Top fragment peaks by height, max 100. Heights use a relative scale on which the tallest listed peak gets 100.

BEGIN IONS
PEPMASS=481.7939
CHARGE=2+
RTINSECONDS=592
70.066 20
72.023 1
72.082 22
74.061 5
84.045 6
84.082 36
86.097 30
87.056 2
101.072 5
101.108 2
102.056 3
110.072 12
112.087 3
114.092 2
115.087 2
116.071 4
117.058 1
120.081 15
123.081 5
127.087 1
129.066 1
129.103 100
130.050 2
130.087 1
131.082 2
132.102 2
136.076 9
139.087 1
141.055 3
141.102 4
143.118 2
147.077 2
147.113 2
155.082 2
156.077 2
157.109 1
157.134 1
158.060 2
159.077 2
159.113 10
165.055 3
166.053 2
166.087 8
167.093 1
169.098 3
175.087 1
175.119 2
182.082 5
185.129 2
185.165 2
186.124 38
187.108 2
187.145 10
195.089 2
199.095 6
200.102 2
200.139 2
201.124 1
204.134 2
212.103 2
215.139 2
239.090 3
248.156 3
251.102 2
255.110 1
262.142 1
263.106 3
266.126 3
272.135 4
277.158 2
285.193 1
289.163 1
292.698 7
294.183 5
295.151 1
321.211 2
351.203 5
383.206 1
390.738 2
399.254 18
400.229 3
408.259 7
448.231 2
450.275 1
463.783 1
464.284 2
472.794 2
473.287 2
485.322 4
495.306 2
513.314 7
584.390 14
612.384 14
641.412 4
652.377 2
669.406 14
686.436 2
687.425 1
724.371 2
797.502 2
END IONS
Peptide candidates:
1) RDKLVGKF - 0.99
Formula: C44H75N13O11
Matched intensity: 39%
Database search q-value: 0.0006
Residues whose order the peaks leave open: R1-D2
Matched peaks: imm. V (72.082); imm. K-NH3 (84.082); imm. L/I (86.097); imm. K (101.108); imm. R-NH3 (112.087); imm. F (120.081); y1 (166.087); b4-H2O++ (248.156); b2-NH3 (255.110); b2 (272.135); y2-NH3 (277.158); int. VGK (285.193); y2 (294.183); y3 (351.203); b3-NH3 (383.206); b7-NH3++ (390.738); b7++ (399.254); b3 (400.229); y4 (450.275); precursor-H2O++ (472.794); precursor-NH3++ (473.287); a4 (485.322); b4-H2O (495.306); b4 (513.314); a5 (584.390); b5 (612.384); a6 (641.412); b6-NH3 (652.377); b6 (669.406); b7 (797.502)

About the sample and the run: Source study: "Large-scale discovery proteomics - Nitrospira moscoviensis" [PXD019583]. The origin of the sample is Nitrospira moscoviensis. Conditions of this sample: strain: M-1; genome: NZ_CP011801.1; material: cells; medium: NOB mineral salts medium with nitrite; setting: membrane bioreactor, steady state; extract: membrane protein fraction (DDM solubilised). Enzymatic digestion was performed using chymotrypsin. Instrument: Q Exactive.